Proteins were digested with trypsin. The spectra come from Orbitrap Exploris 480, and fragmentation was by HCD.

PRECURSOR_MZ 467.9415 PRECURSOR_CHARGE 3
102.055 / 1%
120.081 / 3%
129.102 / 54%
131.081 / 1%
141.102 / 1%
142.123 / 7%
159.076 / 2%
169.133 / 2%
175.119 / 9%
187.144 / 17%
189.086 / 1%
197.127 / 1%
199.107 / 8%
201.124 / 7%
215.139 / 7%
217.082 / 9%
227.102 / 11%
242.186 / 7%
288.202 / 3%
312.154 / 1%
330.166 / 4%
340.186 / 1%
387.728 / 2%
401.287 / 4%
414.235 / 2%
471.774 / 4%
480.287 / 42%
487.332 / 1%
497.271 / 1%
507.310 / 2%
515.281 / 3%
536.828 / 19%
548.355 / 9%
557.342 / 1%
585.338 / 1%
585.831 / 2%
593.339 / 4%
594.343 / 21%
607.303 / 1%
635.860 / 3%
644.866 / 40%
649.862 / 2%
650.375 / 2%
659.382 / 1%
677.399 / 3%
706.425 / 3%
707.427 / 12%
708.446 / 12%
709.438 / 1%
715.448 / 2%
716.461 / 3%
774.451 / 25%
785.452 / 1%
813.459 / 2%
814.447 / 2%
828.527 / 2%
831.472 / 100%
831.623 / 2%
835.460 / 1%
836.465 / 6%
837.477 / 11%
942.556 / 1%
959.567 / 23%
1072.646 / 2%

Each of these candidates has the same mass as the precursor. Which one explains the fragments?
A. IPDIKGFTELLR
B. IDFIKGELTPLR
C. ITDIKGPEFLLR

Choice C (ITDIKGPEFLLR). In terms of matched b and y ions, the counts are 5 for A, 4 for B and 16 for C.

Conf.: 0.99
Fragment assignments: 102.055 immonium E, 120.081 immonium F, 175.119 y1, 187.144 a2, 189.086 internal TD-CO, 197.127 b2-H2O, 199.107 internal PE-CO, 215.139 b2, 217.082 internal TD, 227.102 internal PE, 242.186 internal IK, 288.202 y2, 312.154 b3-H2O, 330.166 b3, 387.728 y6++, 401.287 y3, 414.235 internal DIKG, 471.774 y8-NH3++, 480.287 y8++, 536.828 y9++, 548.355 y4, 585.338 y10-H2O++, 585.831 y10-NH3++, 594.343 y10++, 635.860 y11-H2O++, 644.866 y11++, 659.382 y5-H2O, 677.399 y5, 774.451 y6, 813.459 y7-H2O, 814.447 y7-NH3, 831.472 y7, 959.567 y8, 1072.646 y9